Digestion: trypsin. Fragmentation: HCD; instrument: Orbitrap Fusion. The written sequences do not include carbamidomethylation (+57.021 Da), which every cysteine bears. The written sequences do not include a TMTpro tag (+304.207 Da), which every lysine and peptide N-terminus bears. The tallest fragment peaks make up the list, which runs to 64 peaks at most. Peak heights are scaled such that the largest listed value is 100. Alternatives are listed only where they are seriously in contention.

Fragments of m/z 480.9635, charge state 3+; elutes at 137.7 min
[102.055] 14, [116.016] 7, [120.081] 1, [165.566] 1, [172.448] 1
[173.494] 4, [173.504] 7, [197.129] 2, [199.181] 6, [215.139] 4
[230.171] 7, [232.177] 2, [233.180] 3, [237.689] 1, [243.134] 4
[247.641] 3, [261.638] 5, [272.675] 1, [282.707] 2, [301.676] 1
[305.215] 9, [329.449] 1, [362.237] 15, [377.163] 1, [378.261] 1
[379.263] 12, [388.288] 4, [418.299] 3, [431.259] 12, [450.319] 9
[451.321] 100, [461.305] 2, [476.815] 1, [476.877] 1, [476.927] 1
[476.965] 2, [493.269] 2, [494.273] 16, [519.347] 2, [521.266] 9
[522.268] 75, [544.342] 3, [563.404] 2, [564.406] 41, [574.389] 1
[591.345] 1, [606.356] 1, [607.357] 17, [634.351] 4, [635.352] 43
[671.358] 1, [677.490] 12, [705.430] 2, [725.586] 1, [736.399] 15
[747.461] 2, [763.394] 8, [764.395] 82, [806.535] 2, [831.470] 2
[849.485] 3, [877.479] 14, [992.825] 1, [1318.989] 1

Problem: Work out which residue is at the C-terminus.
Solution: K (lysine).

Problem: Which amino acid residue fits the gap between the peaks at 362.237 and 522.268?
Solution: The gap equals 160.031 and corresponds to cysteine (C) with carbamidomethylation, which has a residue mass of 160.031.

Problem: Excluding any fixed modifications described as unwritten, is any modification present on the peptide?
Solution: No, none.

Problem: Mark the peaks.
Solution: 102.055 -> immonium E, 215.139 -> int(LE-CO), 243.134 -> int(LE), 282.707 -> y_2^2, 305.215 -> intact tag, 362.237 -> b_1, 451.321 -> y_1, 494.273 -> a_2, 522.268 -> b_2, 564.406 -> y_2, 607.357 -> a_3, 635.352 -> b_3, 677.490 -> y_3, 736.399 -> a_4, 764.395 -> b_4, 806.535 -> y_4, 849.485 -> a_5, 877.479 -> b_5

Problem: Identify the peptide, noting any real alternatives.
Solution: {"GCLELIK": "almost certain"}

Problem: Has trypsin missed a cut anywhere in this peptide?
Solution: No missed sites.

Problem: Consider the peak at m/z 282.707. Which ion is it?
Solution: m/z 282.707 is labelled y_2^2, which refers to the last 2 residues (IK), charge 2+.

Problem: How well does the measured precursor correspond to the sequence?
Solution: +1.4 ppm, based on a calculated m/z of 480.9628.